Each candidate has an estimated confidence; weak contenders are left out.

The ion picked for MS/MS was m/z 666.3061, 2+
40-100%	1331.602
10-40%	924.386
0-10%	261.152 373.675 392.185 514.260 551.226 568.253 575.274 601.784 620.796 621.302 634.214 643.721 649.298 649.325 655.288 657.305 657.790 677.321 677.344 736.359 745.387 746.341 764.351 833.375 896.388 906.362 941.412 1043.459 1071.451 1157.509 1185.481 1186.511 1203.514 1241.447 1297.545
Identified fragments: 261.152 y2, 373.675 b6-H2O²⁺, 514.260 b4, 551.226 y4-NH3, 568.253 y4, 601.784 y9²⁺, 649.325 a5, 655.288 y5, 657.305 precursor-H2O²⁺, 657.790 precursor-NH3²⁺, 677.321 b5, 736.359 a6, 746.341 b6-H2O, 764.351 b6, 896.388 a7, 906.362 b7-H2O, 924.386 b7, 1043.459 a8, 1071.451 b8, 1185.481 b9, 1331.602 precursor
Suggested sequence: ERVEYSC[Carbamidomethyl]FNK
Confidence in the match: 99%
Other candidates: none
PTMs: carbamidomethylation on C7
Chemical formula: C57H86N16O19S
Share of listed intensity explained: 87%
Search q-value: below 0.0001
Precursor neutral mass: 1330.598 Da

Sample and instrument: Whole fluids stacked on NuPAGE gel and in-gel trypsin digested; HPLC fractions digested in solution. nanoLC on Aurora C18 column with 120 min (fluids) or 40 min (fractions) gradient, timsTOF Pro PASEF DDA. Cleavage enzyme: trypsin. MS/MS acquired on timsTOF Pro.